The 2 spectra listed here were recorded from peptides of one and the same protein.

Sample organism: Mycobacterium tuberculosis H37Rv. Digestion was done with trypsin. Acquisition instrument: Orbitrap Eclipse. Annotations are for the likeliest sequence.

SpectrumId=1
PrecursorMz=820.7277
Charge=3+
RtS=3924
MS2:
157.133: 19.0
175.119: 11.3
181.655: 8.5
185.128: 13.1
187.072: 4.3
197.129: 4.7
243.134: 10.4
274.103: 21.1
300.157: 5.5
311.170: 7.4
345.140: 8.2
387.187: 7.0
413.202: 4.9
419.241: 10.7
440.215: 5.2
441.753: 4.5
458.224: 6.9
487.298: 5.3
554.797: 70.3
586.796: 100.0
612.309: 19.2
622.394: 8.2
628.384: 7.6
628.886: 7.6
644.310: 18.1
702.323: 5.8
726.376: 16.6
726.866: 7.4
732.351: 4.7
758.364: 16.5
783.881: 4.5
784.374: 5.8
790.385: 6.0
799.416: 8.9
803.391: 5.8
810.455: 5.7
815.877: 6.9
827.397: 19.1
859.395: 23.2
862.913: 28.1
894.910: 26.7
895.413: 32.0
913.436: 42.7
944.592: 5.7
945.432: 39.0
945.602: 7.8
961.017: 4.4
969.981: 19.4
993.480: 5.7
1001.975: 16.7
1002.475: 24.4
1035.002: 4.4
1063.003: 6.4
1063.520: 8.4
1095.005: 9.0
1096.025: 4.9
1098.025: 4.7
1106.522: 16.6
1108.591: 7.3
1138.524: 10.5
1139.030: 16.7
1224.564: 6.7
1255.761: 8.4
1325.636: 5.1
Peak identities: 175.119 is y1 +R, 790.385 is y7, 586.796 is y10++ +PER, 644.310 is y11++ +D, 758.364 is y13++ +ID, 815.877 is y14++ +D, 859.395 is y15++ +S, 894.910 is y16++ +A, 945.432 is y17++ +T, 1001.975 is y18++ +L, 1095.005 is y20++ +GE, 1138.524 is y21++ +S, 185.128 is b2 +LA, 458.224 is b5 +SGE, 387.187 is y7-NH3++, 554.797 is y10-CH4SO++, 612.309 is y11-CH4SO++, 783.881 is y14-CH4SO++, 827.397 is y15-CH4SO++, 862.913 is y16-CH4SO++, 913.436 is y17-CH4SO++, 969.981 is y18-CH4SO++, 1063.003 is y20-CH4SO++, 1106.522 is y21-CH4SO++, 311.170 is b4-H2O, 440.215 is b5-H2O, 157.133 is a2, 187.072 is internal GE, 243.134 is internal EL, 274.103 is internal SGE, 300.157 is internal GEL, 345.140 is internal ASGE, 895.413 is y16++ 13C, 1002.475 is y18++ 13C, 1139.030 is y21++ 13C
Call: LASGELTASDIDDPERPNASM[+15.9949]VR (confidence 99%)

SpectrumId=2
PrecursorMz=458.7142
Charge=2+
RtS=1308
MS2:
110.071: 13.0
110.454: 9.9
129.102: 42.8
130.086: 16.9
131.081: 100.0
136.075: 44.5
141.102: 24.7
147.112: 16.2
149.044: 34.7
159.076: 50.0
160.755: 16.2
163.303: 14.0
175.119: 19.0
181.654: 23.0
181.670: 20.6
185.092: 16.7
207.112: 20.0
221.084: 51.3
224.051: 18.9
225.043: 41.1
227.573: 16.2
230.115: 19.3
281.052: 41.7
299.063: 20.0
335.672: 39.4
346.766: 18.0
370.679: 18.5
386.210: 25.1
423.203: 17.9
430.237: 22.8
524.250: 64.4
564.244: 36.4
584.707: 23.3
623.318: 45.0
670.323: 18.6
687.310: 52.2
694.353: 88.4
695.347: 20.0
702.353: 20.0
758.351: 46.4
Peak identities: 175.119 is y1 +R, 423.203 is y3 +M[+15.9949]T, 524.250 is y4 +T, 687.310 is y5 +Y, 758.351 is y6 +A, 159.076 is b2 +SA, 230.115 is b3 +A, 623.318 is y5-CH4SO, 694.353 is y6-CH4SO, 131.081 is a2, 136.075 is Y immonium
Call: SAAYTM[+15.9949]TR (confidence 99%)

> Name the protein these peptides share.
Putative S-adenosyl-L-methionine-dependent methyltransferase Rv0726c (Rv0726c, P9WFI7).

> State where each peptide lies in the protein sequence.
LASGELTASDIDDPERPNASMVR (62-84), SAAYTMTR (342-349).

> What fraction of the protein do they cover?
covered=31; length=367 residues; coverage=8%